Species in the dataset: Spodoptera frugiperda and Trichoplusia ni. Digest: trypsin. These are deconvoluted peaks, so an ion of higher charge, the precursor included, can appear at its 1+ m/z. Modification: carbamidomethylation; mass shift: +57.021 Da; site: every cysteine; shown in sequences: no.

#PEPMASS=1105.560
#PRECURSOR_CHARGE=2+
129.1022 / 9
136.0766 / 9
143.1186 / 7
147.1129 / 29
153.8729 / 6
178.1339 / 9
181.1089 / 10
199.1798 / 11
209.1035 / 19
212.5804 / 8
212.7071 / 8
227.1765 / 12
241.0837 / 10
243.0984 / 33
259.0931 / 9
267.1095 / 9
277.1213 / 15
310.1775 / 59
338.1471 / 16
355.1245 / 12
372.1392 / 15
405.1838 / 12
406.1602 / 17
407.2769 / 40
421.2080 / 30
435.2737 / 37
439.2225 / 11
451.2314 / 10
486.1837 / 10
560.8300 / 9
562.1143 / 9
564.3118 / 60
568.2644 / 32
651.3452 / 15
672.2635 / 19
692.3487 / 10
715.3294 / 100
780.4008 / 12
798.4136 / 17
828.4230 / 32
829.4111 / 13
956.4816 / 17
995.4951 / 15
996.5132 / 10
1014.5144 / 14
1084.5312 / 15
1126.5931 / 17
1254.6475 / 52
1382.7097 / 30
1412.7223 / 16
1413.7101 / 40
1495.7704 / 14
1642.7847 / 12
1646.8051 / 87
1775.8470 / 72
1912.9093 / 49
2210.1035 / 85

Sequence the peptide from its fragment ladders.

The neutral mass calculated from the precursor m/z 1105.560 and charge 2+ is 2209.105 Da.

Series: y; read from: C-terminus; start: water plus a proton (19.018):
y1 147.1129: +128.0951 = K
y2 310.1775: +163.0646 = Y
y3 439.2225: +129.0450 = E
y4 568.2644: +129.0419 = E
y5 715.3294: +147.0650 = F
y6 828.4230: +113.0936 = L/I
y7 956.4816: +128.0586 = Q
y8 1084.5312: +128.0496 = Q
y? 1412.7223: +328.1911 = a gap, left open
y? 1646.8051: +234.0828 = a gap, perhaps A + Y, or F + S, or M(+15.99) + S
y? 1775.8470: +129.0419 = E
y? 1912.9093: +137.0623 = H
Beyond the last y ion, up to the whole peptide (MH+): 297.20 = a gap, left open

The b series goes from the N-terminus, and its starting value is a proton (1.007):
b2 227.1765: +226.1692 = possibly L/I + L/I
b4 435.2737: +208.0972 = a gap, perhaps A + H
b5 564.3118: +129.0381 = E
b6 651.3452: +87.0334 = S
b7 798.4136: +147.0684 = F
b? 1126.5931: +328.1795 = a gap, left open
b? 1254.6475: +128.0544 = Q
b? 1382.7097: +128.0622 = Q

The complement of y 1912.9093 lies 71.03 from b 227.1765: A

Partial sequence: <226.1692>AHESF<328.1795>QQLFEEYK. L stands for leucine or isoleucine, which have the same mass.

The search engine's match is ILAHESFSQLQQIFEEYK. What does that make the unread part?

226.1692 Da is IL, whose residues add up to 226.168.
328.1795 Da is SQL, whose residues add up to 328.175.
Peptide mass: 2209.106 Da (calculated).

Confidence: confident
Marked peaks:
147.1129 y1
310.1775 y2
439.2225 y3
568.2644 y4
715.3294 y5
828.4230 y6
956.4816 y7
1084.5312 y8
1412.7223 y11
780.4008 y12++
1646.8051 y13
1775.8470 y14
1912.9093 y15
227.1765 b2
435.2737 b4
564.3118 b5
651.3452 b6
798.4136 b7
1126.5931 b10
1254.6475 b11
1382.7097 b12
1495.7704 b13
129.1022 y1-H2O
421.2080 y3-H2O
995.4951 b9-H2O
199.1798 a2
407.2769 a4
2210.1035 precursor
181.1089 internal AH-CO
209.1035 internal AH
241.0837 internal EE-H2O
259.0931 internal EE
267.1095 internal HE
277.1213 internal FE
338.1471 internal AHE
406.1602 internal FEE
451.2314 internal LAHE
136.0766 immonium Y